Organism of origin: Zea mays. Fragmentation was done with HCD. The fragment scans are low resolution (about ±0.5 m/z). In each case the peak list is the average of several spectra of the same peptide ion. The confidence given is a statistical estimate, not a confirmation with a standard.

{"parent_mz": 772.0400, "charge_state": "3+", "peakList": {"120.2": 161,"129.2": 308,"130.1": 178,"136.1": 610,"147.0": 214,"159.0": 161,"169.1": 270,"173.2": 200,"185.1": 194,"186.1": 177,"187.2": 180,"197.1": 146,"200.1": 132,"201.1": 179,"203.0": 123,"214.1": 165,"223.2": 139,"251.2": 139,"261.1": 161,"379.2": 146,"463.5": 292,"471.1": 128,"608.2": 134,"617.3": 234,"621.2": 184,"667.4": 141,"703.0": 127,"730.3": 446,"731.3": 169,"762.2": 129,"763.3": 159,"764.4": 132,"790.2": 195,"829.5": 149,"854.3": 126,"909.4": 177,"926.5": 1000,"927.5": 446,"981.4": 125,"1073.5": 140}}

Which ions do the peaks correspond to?
147.0 → y1
617.3 → y5
730.3 → y6
829.5 → y7
926.5 → y8
1073.5 → y9
667.4 → y11(2+)
703.0 → y12(2+)
854.3 → y16(2+)
159.0 → b2
608.2 → b6
981.4 → b11
621.2 → b13(2+)
129.2 → y1-18
136.1 → Y immonium
731.3 → y6 isotope
927.5 → y8 isotope

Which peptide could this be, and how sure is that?
- TGYSAQGTGSALM[Oxidation]M[Oxidation]PVLDNQLK	99%

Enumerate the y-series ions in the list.
y1, y5, y6, y7, y8, y9, y11, y12 and y16.

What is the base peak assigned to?
The annotation at m/z 926.5 is y8, which stands for the last 8 residues (PVLDNQLK), charge 1+.